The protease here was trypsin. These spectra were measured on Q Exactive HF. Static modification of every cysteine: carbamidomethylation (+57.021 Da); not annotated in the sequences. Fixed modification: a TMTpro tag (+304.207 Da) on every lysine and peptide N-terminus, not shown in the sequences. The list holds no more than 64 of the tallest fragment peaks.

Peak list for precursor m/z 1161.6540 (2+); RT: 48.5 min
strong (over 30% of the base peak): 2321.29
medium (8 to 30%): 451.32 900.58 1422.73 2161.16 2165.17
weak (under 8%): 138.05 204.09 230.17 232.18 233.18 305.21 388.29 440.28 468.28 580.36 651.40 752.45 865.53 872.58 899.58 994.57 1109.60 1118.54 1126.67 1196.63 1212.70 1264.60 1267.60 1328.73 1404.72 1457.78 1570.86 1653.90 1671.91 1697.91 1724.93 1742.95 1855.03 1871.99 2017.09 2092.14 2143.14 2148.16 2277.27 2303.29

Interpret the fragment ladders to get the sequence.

Precursor m/z 1161.6540, charge 2+, neutral mass 2321.293 Da.

y fragments, read from the C-terminus, starting with one water and one proton (19.018):
y1 451.32: +432.30 = K(+304.21)
y2 580.36: +129.04 = E
y3 651.40: +71.04 = A
y4 752.45: +101.05 = T
y5 865.53: +113.08 = L/I
y6 994.57: +129.04 = E
y7 1109.60: +115.03 = D
y8 1196.63: +87.03 = S
y10 1422.73: +226.10 = maybe E + P; order not shown
y11 1855.03: +432.30 = K(+304.21)
Gap from the last y ion to MH+: 467.27 = Y with the terminal +304.21

b series, N-terminal residue first, counted from a proton (1.007):
b1 468.28: +467.27 = Y with the terminal +304.21
b2 900.58: +432.30 = K(+304.21)
b4 1126.67: +226.09 = maybe E + P; order not shown
b6 1328.73: +202.06 = maybe A + M, or D + S; order not shown
b7 1457.78: +129.05 = E
b8 1570.86: +113.08 = L/I
b9 1671.91: +101.05 = T
b10 1742.95: +71.04 = A
b11 1871.99: +129.04 = E
Difference between MH+ less water and the last b ion: 432.30 = K(+304.21)

Together the steps give YK[226.09]SDELTAEK, with each open stretch written as its mass. I and L are not distinguished.

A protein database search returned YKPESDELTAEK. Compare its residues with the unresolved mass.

226.09 Da is PE, whose residues add up to 226.095.
Total: 2321.294 Da calculated, 2321.293 Da from the precursor.

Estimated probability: 0.99
Ion assignments:
305.21,cleaved tag
440.28,a1
451.32,y1
468.28,b1
580.36,y2
651.40,y3
752.45,y4
865.53,y5
872.58,a2
900.58,b2
994.57,y6
1109.60,y7
1126.67,b4
1196.63,y8
1328.73,b6
1404.72,y10-H2O
1422.73,y10
1457.78,b7
1570.86,b8
1653.90,b9-H2O
1671.91,b9
1724.93,b10-H2O
1742.95,b10
1855.03,y11
1871.99,b11